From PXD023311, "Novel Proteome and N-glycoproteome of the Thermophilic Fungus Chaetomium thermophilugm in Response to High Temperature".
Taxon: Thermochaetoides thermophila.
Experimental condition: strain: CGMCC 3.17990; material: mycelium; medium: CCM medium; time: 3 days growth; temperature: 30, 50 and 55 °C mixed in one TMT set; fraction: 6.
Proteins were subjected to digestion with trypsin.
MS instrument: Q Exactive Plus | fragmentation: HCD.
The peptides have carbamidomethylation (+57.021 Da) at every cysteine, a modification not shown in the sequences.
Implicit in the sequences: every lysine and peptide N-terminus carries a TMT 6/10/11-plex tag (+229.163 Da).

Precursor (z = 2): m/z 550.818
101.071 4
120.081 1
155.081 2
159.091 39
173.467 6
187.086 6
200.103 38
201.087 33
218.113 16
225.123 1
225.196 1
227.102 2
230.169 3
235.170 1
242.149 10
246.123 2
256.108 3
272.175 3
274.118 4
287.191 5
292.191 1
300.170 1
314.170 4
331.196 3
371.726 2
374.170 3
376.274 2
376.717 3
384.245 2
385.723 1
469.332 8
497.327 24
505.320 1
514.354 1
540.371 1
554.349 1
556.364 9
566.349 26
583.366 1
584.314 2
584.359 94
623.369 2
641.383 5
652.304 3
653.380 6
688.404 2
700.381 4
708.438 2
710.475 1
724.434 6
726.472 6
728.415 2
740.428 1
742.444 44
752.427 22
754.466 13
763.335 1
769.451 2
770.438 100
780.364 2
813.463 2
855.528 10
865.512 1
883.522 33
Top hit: GPLSWLQA (secure)
Modified residues: only the fixed ones | Chemical formula: C49[13C]4H82N11[15N]O13 | Theoretical neutral mass: 1099.6229 Da | Explained intensity: 84% | Bonds covered: 6 of 7 | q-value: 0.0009 | Source protein: Uncharacterized protein (CTHT_0014760, G0S1T6) | Location: 576-583 | Protein's organism: Chaetomium thermophilum | Measured neutral mass: 1099.621 Da | Order taken from the database: Q7-A8
Matched peaks:
* 101.071 = imm. Q
* 159.091 = imm. W
* 200.103 = y2-H2O
* 201.087 = y2-NH3
* 218.113 = y2
* 230.169 = intact tag
* 242.149 = int LQ
* 246.123 = int SW-CO
* 256.108 = int SW-H2O
* 272.175 = int WL-CO
* 274.118 = int SW
* 287.191 = b1
* 300.170 = int WL
* 314.170 = y3-NH3
* 331.196 = y3
* 384.245 = b2
* 469.332 = a3
* 497.327 = b3
* 556.364 = a4
* 566.349 = b4-H2O
* 584.359 = b4
* 742.444 = a5
* 752.427 = b5-H2O
* 770.438 = b5
* 855.528 = a6
* 865.512 = b6-H2O
* 883.522 = b6